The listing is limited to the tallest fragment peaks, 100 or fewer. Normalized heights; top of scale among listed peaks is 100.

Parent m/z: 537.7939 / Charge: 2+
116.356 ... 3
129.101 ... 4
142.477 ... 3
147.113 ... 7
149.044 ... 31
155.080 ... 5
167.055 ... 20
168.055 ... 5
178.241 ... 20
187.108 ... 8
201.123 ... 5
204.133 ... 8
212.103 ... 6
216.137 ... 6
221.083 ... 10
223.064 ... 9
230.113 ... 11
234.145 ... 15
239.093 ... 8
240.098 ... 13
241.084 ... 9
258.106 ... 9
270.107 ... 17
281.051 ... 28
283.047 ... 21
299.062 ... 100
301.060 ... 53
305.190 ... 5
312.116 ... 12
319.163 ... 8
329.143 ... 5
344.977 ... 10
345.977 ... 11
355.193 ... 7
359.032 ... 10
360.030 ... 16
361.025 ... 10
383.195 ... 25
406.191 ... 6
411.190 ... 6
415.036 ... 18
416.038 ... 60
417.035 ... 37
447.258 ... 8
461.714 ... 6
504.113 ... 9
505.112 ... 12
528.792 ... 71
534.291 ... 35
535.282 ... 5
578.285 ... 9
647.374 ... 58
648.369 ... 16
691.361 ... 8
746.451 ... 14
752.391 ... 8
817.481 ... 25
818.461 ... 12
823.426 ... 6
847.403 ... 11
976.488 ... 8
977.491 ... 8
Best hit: QEAVLSAAASK [0.99]
Elemental formula: C45H79N13O17
Calculated monoisotopic mass: 1073.5717 Da
Precursor error: +1.4 ppm
Intensity explained: 32%
Cleavages seen: 7 of 10
Protein: Uncharacterized protein (I4F81_012281, A0ACC3CIH6)
Protein positions: 37-47
Observed mass: 1073.573 Da
Order not shown by the fragments: Q1-E2
Labelled peaks: 129.10 [y1-18], 147.11 [y1], 216.14 [y2-18], 230.11 [a2], 234.15 [y2], 240.10 [b2-18], 241.08 [b2-17], 258.11 [b2], 312.12 [b3-17], 329.14 [b3], 411.19 [b4-17], 447.26 [y5], 528.79 [precursor-18^2], 534.29 [y6], 647.37 [y7], 746.45 [y8], 752.39 [b8-18], 817.48 [y9], 823.43 [b9-18]

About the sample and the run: The specimen is from Pyropia haitanensis. Recorded for this sample: material: thalli; treatment: desiccation to 5% relative water content. Proteins were digested with trypsin. Fragmentation: HCD; instrument: Orbitrap Fusion Lumos.